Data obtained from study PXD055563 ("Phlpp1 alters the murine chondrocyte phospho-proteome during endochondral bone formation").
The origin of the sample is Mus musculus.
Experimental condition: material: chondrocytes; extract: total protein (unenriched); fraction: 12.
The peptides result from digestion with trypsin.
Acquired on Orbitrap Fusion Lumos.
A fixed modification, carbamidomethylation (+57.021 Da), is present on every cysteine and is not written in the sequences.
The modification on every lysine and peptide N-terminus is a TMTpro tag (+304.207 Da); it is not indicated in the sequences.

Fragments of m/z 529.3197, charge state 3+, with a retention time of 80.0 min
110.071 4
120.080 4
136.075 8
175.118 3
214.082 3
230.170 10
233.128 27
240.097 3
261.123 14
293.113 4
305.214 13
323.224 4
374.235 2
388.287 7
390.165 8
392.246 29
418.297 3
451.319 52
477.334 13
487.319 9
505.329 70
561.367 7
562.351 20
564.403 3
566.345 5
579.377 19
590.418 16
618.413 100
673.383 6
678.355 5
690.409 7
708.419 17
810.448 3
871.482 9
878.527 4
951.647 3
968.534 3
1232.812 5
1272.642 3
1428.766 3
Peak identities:
m/z 451.319: y1 +K
m/z 579.377: y2 +Q
m/z 968.534: y5 +EPY
m/z 505.329: b2 +VT
m/z 618.413: b3 +I
m/z 561.367: y2-H2O
m/z 562.351: y2-NH3
m/z 487.319: b2-H2O
m/z 477.334: a2
m/z 590.418: a3
m/z 233.128: internal PY-CO
m/z 261.123: internal PY
m/z 390.165: internal EPY
m/z 136.075: immonium Y
m/z 305.214: tag ion
Best candidate: VTIEPYQK
Conf.: medium, 80%
Could also be: SIIM(ox)LQEK - very low, 5%
Measured neutral mass: 1584.937 Da